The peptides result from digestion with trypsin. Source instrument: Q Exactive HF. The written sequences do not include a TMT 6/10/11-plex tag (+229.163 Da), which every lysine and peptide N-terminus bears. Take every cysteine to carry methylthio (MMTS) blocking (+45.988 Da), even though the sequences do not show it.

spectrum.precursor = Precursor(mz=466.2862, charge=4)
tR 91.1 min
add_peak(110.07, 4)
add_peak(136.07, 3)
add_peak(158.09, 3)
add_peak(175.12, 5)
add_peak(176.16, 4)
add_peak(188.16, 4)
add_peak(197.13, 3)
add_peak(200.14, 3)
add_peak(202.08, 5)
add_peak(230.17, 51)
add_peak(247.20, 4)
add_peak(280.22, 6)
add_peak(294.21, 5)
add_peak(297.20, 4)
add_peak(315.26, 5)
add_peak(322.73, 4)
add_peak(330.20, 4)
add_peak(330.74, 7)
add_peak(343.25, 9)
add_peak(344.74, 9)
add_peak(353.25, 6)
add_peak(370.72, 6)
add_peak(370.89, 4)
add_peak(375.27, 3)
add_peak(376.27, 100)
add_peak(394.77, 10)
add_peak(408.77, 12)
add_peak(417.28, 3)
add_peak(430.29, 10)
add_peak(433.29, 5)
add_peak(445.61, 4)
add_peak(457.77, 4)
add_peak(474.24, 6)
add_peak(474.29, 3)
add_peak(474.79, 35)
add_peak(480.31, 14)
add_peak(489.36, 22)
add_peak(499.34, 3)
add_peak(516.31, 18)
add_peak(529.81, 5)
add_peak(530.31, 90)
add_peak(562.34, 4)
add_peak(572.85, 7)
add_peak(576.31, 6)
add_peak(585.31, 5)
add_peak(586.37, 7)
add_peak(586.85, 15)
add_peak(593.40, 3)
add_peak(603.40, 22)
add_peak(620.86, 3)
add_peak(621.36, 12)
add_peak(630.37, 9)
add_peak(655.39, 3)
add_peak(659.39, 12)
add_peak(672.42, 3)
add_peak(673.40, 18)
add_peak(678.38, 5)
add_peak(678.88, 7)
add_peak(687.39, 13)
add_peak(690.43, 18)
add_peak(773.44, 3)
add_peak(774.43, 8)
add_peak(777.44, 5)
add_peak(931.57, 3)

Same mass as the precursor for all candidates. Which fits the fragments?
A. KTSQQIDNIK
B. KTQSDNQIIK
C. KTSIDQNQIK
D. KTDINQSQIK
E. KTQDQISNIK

Answer: E
Matched b and y ions stand at 9 for A, 6 for B, 5 for C, 5 for D and 11 for E.

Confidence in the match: 0.99
Assignments:
376.27: y1
489.36: y2
603.40: y3
690.43: y4
294.21: b1++
344.74: b2++
408.77: b3++
530.31: b5++
586.85: b6++
630.37: b7++
687.39: b8++
586.37: y3-NH3
672.42: y4-H2O
673.40: y4-NH3
457.77: b4-NH3++
621.36: b7-H2O++
678.38: b8-H2O++
678.88: b8-NH3++
931.57: precursor++
202.08: internal SN
230.17: tag ion